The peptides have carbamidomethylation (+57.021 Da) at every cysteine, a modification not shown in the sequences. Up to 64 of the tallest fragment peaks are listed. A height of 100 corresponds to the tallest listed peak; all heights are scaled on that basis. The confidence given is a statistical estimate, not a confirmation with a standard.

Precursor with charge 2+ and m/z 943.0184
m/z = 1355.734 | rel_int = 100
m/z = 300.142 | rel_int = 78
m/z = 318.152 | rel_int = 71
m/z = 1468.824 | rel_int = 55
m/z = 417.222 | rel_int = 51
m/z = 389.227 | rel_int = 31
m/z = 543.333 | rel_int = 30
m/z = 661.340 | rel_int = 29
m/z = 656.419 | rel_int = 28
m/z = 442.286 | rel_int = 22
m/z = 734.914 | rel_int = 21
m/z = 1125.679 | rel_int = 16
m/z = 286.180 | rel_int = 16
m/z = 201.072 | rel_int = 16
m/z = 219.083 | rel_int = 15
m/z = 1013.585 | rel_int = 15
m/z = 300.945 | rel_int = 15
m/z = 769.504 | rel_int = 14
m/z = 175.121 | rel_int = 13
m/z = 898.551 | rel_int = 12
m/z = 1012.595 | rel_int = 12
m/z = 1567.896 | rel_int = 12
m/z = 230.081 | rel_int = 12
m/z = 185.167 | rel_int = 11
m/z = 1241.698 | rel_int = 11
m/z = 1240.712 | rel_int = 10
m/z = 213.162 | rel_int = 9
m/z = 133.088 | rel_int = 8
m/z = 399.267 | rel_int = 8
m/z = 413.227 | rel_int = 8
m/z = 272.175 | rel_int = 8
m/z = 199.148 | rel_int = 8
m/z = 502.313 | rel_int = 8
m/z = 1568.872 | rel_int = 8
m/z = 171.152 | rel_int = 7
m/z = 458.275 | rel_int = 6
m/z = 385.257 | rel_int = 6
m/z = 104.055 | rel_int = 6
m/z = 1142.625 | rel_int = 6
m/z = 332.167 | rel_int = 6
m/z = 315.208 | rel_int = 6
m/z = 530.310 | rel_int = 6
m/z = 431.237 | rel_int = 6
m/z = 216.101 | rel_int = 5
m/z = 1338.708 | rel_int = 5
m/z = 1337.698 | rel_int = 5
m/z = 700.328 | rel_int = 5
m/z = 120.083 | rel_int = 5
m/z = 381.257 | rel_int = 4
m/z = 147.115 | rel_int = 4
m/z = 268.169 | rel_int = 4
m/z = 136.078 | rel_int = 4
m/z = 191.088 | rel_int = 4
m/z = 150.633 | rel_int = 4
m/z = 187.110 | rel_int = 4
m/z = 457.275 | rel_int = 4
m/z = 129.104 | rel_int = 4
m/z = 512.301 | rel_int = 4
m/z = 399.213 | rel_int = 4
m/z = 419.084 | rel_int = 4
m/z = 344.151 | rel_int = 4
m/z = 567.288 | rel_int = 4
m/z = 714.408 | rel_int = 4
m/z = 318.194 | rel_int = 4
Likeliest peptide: MSVVIN[+0.9840]DLNEIITGPLR - fairly high
Modified residues: deamidation on N6; Theoretical neutral mass: 1884.0026 Da; Error: +10.4 ppm; Share of listed intensity explained: 79%; Bond coverage: 14 of 16
Peak assignments: M immonium (104.055), int. VV-CO (171.152), y1 (175.121), int. VI-CO (185.167), int. SV (187.110), a2 (191.088), int. VV (199.148), b2-H2O (201.072), int. VI (213.162), b2 (219.083), int. GPL (268.169), int. SVV (286.180), b3-H2O (300.142), b3 (318.152), int. IN[+0.9840]D (344.151), y3 (385.257), a4 (389.227), b4-H2O (399.213), int. SVVI (399.267), b4 (417.222), y4 (442.286), int. EIIT (457.275), a5 (502.313), b5-H2O (512.301), b5 (530.310), y5 (543.333), y6 (656.419), y13 2+ (734.914), y7 (769.504), y8 (898.551), y9 (1012.595), y10 (1125.679), y11 (1240.712), y12-NH3 (1338.708), y12 (1355.734), y13 (1468.824), y14 (1567.896)

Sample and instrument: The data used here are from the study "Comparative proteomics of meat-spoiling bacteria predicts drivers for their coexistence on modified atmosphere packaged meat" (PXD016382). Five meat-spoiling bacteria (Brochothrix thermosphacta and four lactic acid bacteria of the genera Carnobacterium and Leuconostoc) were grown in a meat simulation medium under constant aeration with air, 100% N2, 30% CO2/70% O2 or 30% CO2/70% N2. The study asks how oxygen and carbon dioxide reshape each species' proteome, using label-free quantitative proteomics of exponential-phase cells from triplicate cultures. Sample details: material: bacterial cells; medium: meat simulation medium; time: exponential growth phase. The proteins were cleaved with trypsin. Instrument = Q Exactive HF-X; fragmentation = HCD.